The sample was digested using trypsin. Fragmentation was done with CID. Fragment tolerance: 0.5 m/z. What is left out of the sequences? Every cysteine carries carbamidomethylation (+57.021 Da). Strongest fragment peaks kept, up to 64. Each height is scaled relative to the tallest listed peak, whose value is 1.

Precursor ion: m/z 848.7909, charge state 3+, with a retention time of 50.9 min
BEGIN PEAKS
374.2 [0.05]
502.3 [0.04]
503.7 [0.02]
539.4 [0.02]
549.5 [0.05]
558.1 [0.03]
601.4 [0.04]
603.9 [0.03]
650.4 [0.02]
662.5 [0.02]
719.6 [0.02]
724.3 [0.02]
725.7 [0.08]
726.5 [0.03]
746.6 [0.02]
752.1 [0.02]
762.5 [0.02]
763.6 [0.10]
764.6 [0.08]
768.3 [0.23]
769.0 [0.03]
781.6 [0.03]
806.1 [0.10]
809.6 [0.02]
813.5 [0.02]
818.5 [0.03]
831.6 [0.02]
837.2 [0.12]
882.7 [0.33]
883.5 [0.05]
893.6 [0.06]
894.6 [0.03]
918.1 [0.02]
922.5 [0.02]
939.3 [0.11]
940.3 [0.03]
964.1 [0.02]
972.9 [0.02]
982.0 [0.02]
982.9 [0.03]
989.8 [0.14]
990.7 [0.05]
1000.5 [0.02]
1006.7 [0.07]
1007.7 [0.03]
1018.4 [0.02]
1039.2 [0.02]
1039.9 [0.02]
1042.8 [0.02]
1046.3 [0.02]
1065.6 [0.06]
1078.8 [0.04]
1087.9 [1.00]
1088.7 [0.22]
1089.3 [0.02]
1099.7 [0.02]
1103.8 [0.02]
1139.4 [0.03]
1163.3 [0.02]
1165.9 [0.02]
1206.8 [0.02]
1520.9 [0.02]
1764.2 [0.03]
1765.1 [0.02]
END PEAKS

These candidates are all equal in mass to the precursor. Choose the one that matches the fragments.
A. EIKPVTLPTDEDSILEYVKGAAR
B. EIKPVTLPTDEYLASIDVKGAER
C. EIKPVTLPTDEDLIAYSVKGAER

A, sequence EIKPVTLPTDEDSILEYVKGAAR.

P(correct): 0.99
Labelled peaks:
- y4+, 374.2
- y5+, 502.3
- a5+, 539.4
- b5-H2O+, 549.5
- y6+, 601.4
- y20+++ or y13++, 725.7
- b7-H2O+, 763.6
- y21+++, 768.3
- b7+, 781.6
- y22+++, 806.1
- y16++, 882.7
- y8+, 893.6
- y8+ M+1, 894.6
- y17++, 939.3
- y18++, 989.8
- y9+, 1006.7
- y9+ M+1, 1007.7
- y20-H2O++, 1078.8
- y20++, 1087.9
- y11+, 1206.8